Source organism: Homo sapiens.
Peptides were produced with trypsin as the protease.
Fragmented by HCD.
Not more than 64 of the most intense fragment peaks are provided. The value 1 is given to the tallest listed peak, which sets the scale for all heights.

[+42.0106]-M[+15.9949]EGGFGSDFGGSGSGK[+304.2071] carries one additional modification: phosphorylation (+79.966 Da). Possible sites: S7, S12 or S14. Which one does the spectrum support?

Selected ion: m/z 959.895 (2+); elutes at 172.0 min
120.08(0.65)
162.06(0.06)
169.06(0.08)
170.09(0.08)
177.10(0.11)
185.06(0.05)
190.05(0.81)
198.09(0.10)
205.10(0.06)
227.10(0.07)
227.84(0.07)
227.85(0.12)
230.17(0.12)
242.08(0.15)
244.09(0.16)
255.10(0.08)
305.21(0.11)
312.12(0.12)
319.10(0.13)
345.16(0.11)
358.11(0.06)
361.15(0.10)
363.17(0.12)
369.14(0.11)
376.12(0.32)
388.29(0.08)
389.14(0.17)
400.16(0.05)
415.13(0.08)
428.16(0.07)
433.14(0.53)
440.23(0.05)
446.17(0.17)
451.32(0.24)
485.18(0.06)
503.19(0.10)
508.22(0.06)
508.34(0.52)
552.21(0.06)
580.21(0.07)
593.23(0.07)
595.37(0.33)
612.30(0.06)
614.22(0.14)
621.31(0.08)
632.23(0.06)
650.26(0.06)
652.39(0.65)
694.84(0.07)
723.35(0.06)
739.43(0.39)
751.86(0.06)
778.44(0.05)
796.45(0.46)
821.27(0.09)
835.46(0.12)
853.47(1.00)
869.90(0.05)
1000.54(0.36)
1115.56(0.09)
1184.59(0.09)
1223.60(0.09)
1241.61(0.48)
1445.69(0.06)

site: S7 | peptide: [+42.0106]-M[+15.9949]EGGFGS[+79.9663]DFGGSGSGK[+304.2071]. The ions y5 at 739.43, y6 at 796.45 and y7 at 853.47 fit S7 and not S12. Ion evidence (y4 at 652.39, y6 at 796.45 and y7 at 853.47) fits S7, not S14.

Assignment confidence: very high
Fragment assignments:
  120.08 imm. F
  162.06 a1
  177.10 internal GF-CO
  190.05 b1
  205.10 internal GF
  244.09 internal EGG
  255.10 b2-CH4SO
  305.21 whole tag
  312.12 b3-CH4SO
  319.10 b2
  358.11 b3-H2O
  369.14 b4-CH4SO
  376.12 b3
  415.13 b4-H2O
  433.14 b4
  451.32 y1
  508.34 y2
  552.21 a5
  580.21 b5
  595.37 y3
  621.31 y11-H3PO4(2+)
  652.39 y4
  694.84 y12-H3PO4(2+)
  723.35 y13-H3PO4(2+)
  739.43 y5
  751.86 y14-H3PO4(2+)
  778.44 y6-H2O
  796.45 y6
  821.27 b8-H3PO4
  835.46 y7-H2O
  853.47 y7
  1000.54 y8
  1115.56 y9
  1184.59 y10-H3PO4
  1241.61 y11-H3PO4
  1445.69 y13-H3PO4